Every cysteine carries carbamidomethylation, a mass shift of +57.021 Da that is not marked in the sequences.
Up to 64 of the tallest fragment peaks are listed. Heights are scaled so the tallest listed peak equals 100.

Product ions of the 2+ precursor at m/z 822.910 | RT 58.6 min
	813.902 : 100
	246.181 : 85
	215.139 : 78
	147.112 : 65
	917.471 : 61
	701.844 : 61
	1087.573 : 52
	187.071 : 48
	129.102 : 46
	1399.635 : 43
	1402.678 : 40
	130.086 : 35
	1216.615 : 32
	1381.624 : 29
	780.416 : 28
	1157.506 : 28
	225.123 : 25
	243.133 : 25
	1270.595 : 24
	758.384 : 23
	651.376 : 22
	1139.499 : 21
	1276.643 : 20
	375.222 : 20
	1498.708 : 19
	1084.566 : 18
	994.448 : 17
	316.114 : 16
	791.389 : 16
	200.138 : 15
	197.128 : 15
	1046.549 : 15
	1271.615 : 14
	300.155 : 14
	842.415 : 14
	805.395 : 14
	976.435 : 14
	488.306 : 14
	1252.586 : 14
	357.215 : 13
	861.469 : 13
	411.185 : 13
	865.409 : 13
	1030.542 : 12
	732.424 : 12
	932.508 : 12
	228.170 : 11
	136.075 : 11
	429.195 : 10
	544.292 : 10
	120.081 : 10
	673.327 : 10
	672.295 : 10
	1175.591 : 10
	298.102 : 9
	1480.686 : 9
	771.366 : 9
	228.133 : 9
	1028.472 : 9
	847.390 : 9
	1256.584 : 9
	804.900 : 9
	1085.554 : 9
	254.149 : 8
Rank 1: ELGEEGLHEYLEVK [very high]
Chemical formula: C73H113N17O26
Theoretical neutral mass: 1643.8043 Da
Explained intensity: 82%
Organism: Nasonia vitripennis
Identified fragments:
y1	147.112
y2	246.181
y3	375.222
y4	488.306
y5	651.376
y6	780.416
y7	917.471
y8	1030.542
y9	1087.573
y9^2	544.292
y10	1216.615
y11^2	673.327
y12	1402.678
y12^2	701.844
y13^2	758.384
b2	243.133
b3	300.155
b4	429.195
b8	865.409
b9	994.448
b10	1157.506
b11	1270.595
b12	1399.635
b13	1498.708
y1-18	129.102
y1-17	130.086
y2-18	228.170
y3-18	357.215
b2-18	225.123
b4-18	411.185
b8-18	847.390
b9-18	976.435
b10-18	1139.499
b11-18	1252.586
b12-18	1381.624
b13-18	1480.686
a2	215.139
precursor-18^2	813.902
internal-GE	187.071
internal-GEE-18	298.102
internal-GEE	316.114
immonium Y	136.075

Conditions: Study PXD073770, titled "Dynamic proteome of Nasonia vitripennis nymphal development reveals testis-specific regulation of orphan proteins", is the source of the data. Origin (species): Nasonia vitripennis. Proteins were cut into peptides with trypsin. What were the spectra measured on? Q Exactive HF.